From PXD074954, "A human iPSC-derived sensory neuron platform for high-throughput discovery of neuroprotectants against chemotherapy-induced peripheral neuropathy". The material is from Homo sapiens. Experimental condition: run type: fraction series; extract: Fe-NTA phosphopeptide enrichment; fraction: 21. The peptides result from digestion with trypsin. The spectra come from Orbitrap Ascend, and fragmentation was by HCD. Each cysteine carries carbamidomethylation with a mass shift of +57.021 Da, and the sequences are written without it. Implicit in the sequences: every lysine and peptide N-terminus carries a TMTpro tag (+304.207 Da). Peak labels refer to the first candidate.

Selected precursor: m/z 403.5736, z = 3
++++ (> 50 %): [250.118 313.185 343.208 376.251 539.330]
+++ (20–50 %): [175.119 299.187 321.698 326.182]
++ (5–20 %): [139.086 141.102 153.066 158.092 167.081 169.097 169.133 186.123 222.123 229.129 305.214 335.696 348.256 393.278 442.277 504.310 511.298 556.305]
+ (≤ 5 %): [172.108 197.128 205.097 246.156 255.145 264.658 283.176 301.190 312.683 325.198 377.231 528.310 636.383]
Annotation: 139.09 [internal S[Dehydrated]P-CO], 141.10 [internal PA-CO], 158.09 [y_1-NH3], 167.08 [internal S[Dehydrated]P], 169.10 [internal PA], 169.13 [internal PV-CO], 172.11 [y_3++], 175.12 [y_1], 197.13 [internal PV], 229.13 [y_2-NH3], 246.16 [y_2], 305.21 [whole tag], 325.20 [y_3-H2O], 326.18 [y_3-NH3], 343.21 [y_3], 348.26 [a_1], 376.25 [b_1], 442.28 [y_4], 504.31 [b_2], 539.33 [y_5], 556.31 [b_3-NH3], 636.38 [y_6]
Assignment: AQS[Dehydrated]PPVPAR 0.90
Modifications: dehydration on S3
Calculated monoisotopic mass: 1207.6998 Da
Precursor error: -0.7 ppm
Bond coverage: 8 of 8
Protein match: Centrosome and spindle pole-associated protein 1 (CSPP1, Q1MSJ5)
Protein positions: 918-926
Organism: Homo sapiens
Observed mass: 1207.699 Da
Residues whose order the peaks leave open: none